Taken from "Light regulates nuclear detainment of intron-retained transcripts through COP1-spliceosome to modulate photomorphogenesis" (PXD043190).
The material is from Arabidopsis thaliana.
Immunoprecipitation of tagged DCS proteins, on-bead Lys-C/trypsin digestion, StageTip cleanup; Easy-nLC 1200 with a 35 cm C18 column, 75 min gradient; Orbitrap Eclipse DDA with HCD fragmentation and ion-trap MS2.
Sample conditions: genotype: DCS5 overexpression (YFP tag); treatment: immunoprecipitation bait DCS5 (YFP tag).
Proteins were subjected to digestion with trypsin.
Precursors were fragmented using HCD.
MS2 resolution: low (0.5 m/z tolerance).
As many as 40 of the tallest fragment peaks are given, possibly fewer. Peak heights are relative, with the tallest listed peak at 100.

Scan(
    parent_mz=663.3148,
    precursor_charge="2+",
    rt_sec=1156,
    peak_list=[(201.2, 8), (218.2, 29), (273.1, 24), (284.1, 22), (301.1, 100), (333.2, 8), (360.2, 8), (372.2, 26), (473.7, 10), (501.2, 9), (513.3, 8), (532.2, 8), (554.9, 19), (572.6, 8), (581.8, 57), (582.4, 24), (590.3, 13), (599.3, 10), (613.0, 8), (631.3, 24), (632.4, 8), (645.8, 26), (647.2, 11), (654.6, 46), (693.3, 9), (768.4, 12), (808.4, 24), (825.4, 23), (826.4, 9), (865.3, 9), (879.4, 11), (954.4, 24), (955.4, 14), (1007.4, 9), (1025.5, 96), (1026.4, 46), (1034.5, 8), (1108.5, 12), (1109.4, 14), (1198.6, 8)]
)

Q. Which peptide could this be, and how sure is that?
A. YHAEGHGLQDAK (confidence 99%)

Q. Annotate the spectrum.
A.
m/z 218.2: y_2
m/z 333.2: y_3
m/z 631.3: y_6
m/z 768.4: y_7
m/z 825.4: y_8
m/z 954.4: y_9
m/z 1025.5: y_10
m/z 513.3: y_10(2+)
m/z 581.8: y_11(2+)
m/z 301.1: b_2
m/z 372.2: b_3
m/z 501.2: b_4
m/z 865.3: b_8
m/z 1108.5: b_10
m/z 554.9: b_10(2+)
m/z 590.3: b_11(2+)
m/z 201.2: y_2-NH3
m/z 808.4: y_8-NH3
m/z 1007.4: y_10-H2O
m/z 284.1: b_2-NH3
m/z 273.1: a_2
m/z 654.6: p-H2O(2+)
m/z 632.4: y_6 13C
m/z 826.4: y_8 13C
m/z 955.4: y_9 13C
m/z 1026.4: y_10 13C

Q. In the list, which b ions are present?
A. b2, b3, b4, b8, b10 and b11.

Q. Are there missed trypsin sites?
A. None.

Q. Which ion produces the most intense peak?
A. That peak, m/z 301.1, is b_2: the first 2 residues (YH), charge 1+.